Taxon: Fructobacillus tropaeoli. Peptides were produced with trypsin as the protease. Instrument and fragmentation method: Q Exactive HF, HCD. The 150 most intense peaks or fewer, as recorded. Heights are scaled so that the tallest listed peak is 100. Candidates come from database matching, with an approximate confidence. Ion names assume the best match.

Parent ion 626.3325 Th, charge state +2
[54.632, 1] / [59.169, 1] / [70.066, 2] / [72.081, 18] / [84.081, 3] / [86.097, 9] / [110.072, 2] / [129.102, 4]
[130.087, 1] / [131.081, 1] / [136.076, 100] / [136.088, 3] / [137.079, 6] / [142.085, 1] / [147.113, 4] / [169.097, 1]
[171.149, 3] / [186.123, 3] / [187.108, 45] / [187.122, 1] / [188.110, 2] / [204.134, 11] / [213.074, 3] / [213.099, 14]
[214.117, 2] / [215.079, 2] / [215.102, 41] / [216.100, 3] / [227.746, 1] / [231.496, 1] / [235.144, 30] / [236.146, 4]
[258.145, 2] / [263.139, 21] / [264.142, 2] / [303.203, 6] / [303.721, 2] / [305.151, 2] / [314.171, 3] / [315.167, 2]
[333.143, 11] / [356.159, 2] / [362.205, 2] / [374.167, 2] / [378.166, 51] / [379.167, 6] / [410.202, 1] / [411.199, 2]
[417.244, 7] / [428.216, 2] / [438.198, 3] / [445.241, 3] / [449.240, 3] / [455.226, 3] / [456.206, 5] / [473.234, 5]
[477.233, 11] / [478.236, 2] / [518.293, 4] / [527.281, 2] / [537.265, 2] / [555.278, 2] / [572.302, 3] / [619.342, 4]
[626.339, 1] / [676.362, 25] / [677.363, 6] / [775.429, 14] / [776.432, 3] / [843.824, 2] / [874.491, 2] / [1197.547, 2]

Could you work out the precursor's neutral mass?
1250.650 Da = 2 × (m/z − 1.00728).

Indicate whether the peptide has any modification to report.
No reportable modification.

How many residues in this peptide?
The peptide has 12 residues.

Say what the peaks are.
147.113 = y1 +K, 204.134 = y2 +G, 303.203 = y3 +V, 417.244 = y4 +N, 518.293 = y5 +T, 619.342 = y6 +T, 676.362 = y7 +G, 775.429 = y8 +V, 874.491 = y9 +V, 215.102 = b2 +DV, 378.166 = b3 +Y, 477.233 = b4 +V, 129.102 = y1-H2O, 130.087 = y1-NH3, 186.123 = y2-H2O, 187.108 = a2, 449.240 = a4, 214.117 = internal-NV, 235.144 = internal-VY-CO, 258.145 = internal-VGT, 263.139 = internal-VY, 315.167 = internal-TNV, 362.205 = internal-VYV, 374.167 = internal-GTTN, 72.081 = immonium V, 84.081 = immonium K-NH3, 136.076 = immonium Y, 137.079 = immonium Y M+1, 188.110 = a2 M+1, 236.146 = internal-VY-CO M+1, 264.142 = internal-VY M+1, 379.167 = b3 M+1, 478.236 = b4 M+1, 677.363 = y7 M+1, 776.432 = y8 M+1

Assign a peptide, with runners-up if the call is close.
DVYVVGTTNVGK - 99%

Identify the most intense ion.
m/z 136.076 = immonium Y; the immonium ion of tyrosine.

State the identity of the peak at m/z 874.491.
m/z: 874.491 | Ion: y9 | Description: the last 9 residues (VVGTTNVGK), charge 1+

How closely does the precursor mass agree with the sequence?
The calculated m/z is 626.3326, so the error is -0.2 ppm.

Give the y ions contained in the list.
y1, y2, y3, y4, y5, y6, y7, y8 and y9.